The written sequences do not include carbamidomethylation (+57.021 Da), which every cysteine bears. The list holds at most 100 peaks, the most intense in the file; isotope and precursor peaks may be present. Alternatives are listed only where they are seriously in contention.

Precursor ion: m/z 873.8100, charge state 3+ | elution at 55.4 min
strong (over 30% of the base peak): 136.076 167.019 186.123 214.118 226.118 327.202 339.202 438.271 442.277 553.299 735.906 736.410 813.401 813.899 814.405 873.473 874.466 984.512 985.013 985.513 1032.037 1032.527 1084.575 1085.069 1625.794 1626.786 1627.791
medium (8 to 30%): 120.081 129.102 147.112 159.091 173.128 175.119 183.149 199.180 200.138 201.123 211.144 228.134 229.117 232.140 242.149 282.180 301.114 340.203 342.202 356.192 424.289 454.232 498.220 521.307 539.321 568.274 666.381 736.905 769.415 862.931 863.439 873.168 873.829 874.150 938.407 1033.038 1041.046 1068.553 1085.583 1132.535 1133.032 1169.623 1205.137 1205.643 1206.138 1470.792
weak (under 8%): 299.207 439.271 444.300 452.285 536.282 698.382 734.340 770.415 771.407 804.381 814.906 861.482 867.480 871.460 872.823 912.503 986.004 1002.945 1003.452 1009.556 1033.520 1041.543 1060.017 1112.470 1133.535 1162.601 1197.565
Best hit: PLAGISLPEGVDPSFLAALPDDIRR (0.99)
Calculated mass: 2618.4068 Da
Error: +0.5 ppm
Explained intensity: 37%
Protein's organism: Homo sapiens
Neutral mass: 2618.408 Da
Stretches of unproven order: P1-L2, P8-E9, G10-D12, P13-L19, P20-D22, I23-R24
Explained peaks: 175.12 is y1, 444.30 is y3, 771.41 is y6, 1470.79 is y13, 735.91 is y13^2, 871.46 is y16^2, 984.51 is y18^2, 1041.05 is y19^2, 1084.58 is y20^2, 1169.62 is y22^2, 1205.14 is y23^2, 211.14 is b2, 282.18 is b3, 339.20 is b4, 452.29 is b5, 539.32 is b6, 867.48 is y7-17, 1009.56 is y9-17, 1032.04 is y19-18^2, 521.31 is b6-18, 183.15 is a2, 424.29 is a5, 242.15 is internal LAG, 498.22 is internal PEGVD, 120.08 is immonium F, 340.20 is b4 13C, 736.41 is y13^2 13C, 736.91 is y13^2 13C2, 985.01 is y18^2 13C, 985.51 is y18^2 13C2, 1041.54 is y19^2 13C, 1085.07 is y20^2 13C, 1205.64 is y23^2 13C, 1206.14 is y23^2 13C2

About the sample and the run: Taxon: Homo sapiens. Fragmentation = HCD.